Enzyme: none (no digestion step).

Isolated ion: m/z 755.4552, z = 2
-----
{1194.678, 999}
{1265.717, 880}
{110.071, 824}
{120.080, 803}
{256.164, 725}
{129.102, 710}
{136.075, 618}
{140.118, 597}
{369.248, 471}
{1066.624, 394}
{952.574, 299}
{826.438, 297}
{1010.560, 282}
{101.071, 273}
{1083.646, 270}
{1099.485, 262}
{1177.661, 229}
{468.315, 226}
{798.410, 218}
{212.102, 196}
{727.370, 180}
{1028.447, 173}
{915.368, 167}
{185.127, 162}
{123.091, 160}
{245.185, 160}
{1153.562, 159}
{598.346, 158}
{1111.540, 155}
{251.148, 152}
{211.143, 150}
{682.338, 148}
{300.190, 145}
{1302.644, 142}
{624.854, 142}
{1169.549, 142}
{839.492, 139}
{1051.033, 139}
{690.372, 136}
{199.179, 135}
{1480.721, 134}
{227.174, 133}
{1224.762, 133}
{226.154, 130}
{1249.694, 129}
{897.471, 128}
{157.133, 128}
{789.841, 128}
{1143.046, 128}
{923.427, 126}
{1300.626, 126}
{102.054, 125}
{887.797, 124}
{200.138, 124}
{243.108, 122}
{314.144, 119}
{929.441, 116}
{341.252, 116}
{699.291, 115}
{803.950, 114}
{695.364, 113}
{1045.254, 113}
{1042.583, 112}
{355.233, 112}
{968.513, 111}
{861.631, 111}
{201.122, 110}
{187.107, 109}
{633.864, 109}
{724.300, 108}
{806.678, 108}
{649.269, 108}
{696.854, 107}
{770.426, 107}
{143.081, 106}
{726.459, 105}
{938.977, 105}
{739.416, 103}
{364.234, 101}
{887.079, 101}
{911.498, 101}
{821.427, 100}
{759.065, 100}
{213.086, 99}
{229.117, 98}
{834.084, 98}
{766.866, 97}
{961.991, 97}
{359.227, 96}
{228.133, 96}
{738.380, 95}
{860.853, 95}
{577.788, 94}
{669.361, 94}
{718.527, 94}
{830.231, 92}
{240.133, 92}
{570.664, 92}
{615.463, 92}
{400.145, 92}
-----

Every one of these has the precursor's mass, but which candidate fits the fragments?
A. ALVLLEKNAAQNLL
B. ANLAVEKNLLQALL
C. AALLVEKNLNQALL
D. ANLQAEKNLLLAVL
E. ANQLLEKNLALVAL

C (AALLVEKNLNQALL).

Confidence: 99%
Assignments:
- b11, 1194.678
- b12, 1265.717
- b3, 256.164
- b4, 369.248
- b10, 1066.624
- b9, 952.574
- Q immonium, 101.071
- b11-NH3, 1177.661
- b5, 468.315
- y2, 245.185
- b12-NH3^2, 624.854
- b8, 839.492
- y2-H2O, 227.174
- E immonium, 102.054
- int(NQA), 314.144
- a4, 341.252
- y9, 1042.583
- b2, 143.081